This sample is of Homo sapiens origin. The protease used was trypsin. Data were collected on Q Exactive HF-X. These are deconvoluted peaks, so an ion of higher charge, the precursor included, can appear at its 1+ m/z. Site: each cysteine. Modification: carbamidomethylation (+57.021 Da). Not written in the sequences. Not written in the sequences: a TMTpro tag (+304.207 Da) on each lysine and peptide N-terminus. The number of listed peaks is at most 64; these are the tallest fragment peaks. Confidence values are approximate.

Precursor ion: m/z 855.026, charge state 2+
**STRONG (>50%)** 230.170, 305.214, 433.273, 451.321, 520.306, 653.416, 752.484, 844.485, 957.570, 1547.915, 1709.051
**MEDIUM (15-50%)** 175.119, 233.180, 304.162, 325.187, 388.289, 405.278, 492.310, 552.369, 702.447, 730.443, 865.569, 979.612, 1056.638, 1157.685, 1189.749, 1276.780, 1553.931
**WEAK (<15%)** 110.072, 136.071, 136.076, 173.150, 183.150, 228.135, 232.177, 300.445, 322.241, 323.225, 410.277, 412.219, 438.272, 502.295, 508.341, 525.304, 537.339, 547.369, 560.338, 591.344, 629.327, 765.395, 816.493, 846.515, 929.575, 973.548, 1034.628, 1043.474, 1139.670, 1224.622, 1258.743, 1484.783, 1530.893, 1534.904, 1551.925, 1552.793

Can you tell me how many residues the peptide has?
Its length is 10 residues.

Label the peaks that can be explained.
y1 451.321, y2 552.369, y3 653.416, y4 752.484, y5 865.569, y6 979.612, y8 1189.749, y9 1276.780, b1 433.273, b2 520.306, b4 730.443, b5 844.485, b6 957.570, b7 1056.638, b8 1157.685, b9 1258.743, b2-H2O 502.295, b8-H2O 1139.670, a1 405.278, a2 492.310, a4 702.447, a5 816.493, a6 929.575, precursor-NH3 2+ 846.515, precursor 1709.051, int(IN) 228.135, int(PIN) 325.187, int(SPIN) 412.219, int(PINI) 438.272, int(PINIV) 537.339, whole tag 305.214

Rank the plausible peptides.
QSPINIVTTK (confident)

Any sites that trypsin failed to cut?
No missed cleavages.

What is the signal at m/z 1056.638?
For m/z 1056.638, the assignment is b7: the first 7 residues (QSPINIV), charge 1+.

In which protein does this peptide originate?
Carbonic anhydrase 4 (CA4, P22748), residues 51 to 60.

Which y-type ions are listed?
y1, y2, y3, y4, y5, y6, y8 and y9.